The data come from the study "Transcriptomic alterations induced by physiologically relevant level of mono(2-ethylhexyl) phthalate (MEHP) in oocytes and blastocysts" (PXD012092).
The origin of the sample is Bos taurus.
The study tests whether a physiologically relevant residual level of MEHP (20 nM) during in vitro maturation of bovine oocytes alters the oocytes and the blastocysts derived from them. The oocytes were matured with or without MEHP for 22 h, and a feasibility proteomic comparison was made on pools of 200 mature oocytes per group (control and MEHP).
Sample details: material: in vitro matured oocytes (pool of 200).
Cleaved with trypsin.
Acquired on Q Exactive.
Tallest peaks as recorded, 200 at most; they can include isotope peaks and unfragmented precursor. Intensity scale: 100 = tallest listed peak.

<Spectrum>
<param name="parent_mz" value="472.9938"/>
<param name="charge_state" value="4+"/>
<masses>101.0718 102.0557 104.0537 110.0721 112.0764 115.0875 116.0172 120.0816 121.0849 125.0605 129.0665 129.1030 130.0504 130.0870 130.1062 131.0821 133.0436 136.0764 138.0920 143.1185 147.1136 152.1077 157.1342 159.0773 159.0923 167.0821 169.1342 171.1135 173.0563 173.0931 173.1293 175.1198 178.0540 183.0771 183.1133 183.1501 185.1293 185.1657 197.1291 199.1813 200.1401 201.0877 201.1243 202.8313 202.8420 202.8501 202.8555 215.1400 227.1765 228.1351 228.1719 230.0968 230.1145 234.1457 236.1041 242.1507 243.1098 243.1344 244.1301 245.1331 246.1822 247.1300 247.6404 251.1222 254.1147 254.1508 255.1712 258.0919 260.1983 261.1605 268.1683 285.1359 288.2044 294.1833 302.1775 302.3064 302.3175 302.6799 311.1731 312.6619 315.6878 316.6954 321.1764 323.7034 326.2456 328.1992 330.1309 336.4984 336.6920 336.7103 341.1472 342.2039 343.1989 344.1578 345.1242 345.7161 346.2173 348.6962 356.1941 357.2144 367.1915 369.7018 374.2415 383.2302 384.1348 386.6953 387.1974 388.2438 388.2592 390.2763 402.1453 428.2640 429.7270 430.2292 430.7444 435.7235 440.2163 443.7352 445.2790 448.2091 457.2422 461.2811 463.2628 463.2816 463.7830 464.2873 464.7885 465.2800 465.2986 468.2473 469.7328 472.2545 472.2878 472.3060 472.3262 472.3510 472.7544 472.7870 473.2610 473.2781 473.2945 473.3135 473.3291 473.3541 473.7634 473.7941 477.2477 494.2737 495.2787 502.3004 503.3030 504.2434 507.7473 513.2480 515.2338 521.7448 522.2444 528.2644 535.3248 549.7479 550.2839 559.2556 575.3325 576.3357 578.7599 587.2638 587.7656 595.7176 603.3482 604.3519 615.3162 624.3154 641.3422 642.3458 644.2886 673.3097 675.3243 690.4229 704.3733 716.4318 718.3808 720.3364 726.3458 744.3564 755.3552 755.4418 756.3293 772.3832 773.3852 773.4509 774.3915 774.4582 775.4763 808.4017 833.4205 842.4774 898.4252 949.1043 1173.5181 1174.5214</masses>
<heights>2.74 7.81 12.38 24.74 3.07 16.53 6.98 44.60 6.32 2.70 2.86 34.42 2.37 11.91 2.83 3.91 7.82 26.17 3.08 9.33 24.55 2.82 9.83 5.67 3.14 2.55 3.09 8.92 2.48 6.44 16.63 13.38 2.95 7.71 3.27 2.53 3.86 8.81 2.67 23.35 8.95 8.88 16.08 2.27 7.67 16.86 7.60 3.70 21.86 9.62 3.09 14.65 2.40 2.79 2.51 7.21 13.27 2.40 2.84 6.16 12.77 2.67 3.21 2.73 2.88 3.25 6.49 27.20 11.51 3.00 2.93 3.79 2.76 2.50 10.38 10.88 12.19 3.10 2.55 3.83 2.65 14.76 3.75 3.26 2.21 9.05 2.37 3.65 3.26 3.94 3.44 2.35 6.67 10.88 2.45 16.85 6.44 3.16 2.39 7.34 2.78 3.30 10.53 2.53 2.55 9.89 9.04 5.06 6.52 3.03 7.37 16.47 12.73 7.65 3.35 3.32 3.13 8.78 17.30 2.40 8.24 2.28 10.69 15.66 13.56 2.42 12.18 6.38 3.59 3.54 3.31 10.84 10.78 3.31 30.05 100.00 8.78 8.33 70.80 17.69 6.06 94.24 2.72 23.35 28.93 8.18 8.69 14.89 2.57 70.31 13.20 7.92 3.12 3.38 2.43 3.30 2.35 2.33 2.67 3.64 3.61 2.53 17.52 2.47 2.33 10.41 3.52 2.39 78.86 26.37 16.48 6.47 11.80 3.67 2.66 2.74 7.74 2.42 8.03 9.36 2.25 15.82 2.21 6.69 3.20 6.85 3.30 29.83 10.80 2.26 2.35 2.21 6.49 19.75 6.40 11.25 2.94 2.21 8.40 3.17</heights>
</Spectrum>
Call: KDIHFMPC[+57.0215]SGLTGANLK - moderate, 65%; or KDIHFMPC[+57.0215]SGLTGANIK - very weak, 30%
What each peak is, taking the likeliest candidate: 104.0537 = imm M; 110.0721 = imm H; 120.0816 = imm F; 121.0849 = imm F M+1; 129.1030 = y1-H2O; 130.0870 = y1-NH3; 130.1062 = y1-H2O M+1; 133.0436 = imm C(cam); 147.1136 = y1; 230.1145 = internal TGA; 243.1098 = internal GAN; 244.1301 = b2; 247.6404 = b4^2; 260.1983 = y2; 302.1775 = y6^2; 302.6799 = y6^2 M+1; 312.6619 = b5-NH3^2; 321.1764 = b5^2; 343.1989 = internal LTGA; 344.1578 = internal TGAN; 345.1242 = internal PC[+57.0215]S; 356.1941 = internal GANL; 357.2144 = b3; 374.2415 = y3; 386.6953 = b6^2; 387.1974 = b6^2 M+1; 402.1453 = internal PC[+57.0215]SG; 430.7444 = y9^2; 445.2790 = y4; 477.2477 = b4-NH3; 494.2737 = b4; 495.2787 = b4 M+1; 502.3004 = y5; 503.3030 = y5 M+1; 513.2480 = internal DIHF; 515.2338 = b8^2; 549.7479 = b9-H2O^2; 550.2839 = y11-H2O^2; 587.2638 = b10^2; 587.7656 = b10^2 M+1; 603.3482 = y6; 604.3519 = y6 M+1; 624.3154 = b5-NH3; 641.3422 = b5; 642.3458 = b5 M+1; 716.4318 = y7; 755.3552 = b6-NH3; 755.4418 = y8-H2O; 772.3832 = b6; 773.3852 = b6 M+1; 773.4509 = y8; 774.3915 = b6 M+2; 774.4582 = y8 M+1; 842.4774 = y9-H2O; 1173.5181 = b10; 1174.5214 = b10 M+1